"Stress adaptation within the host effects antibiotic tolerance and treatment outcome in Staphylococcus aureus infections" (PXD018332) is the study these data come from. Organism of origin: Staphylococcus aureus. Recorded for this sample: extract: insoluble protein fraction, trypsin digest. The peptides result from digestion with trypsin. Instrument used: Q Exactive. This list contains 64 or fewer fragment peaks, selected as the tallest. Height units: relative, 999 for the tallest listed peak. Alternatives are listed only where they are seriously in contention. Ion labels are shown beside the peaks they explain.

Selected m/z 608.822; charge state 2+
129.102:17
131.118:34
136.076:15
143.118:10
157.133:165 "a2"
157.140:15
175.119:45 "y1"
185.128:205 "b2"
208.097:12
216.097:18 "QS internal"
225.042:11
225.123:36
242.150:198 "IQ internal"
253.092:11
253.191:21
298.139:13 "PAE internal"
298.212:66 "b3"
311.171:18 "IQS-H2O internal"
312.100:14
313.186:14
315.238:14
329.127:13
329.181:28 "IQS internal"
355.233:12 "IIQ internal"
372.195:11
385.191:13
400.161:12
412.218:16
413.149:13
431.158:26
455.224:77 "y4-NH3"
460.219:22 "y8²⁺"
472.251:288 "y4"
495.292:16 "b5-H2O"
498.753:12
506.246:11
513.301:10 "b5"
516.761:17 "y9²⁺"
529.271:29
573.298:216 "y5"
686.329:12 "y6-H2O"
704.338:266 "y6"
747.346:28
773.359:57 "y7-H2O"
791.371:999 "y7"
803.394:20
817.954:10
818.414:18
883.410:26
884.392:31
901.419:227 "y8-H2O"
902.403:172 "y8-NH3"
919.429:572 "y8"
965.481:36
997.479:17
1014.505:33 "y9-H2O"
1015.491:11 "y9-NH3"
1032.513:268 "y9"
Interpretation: AIIQSMTPAER
P(correct): 99%
Calculated mass: 1215.6282 Da
Backbone bonds with an ion: 7 of 10
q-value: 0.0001
Observed mass: 1215.629 Da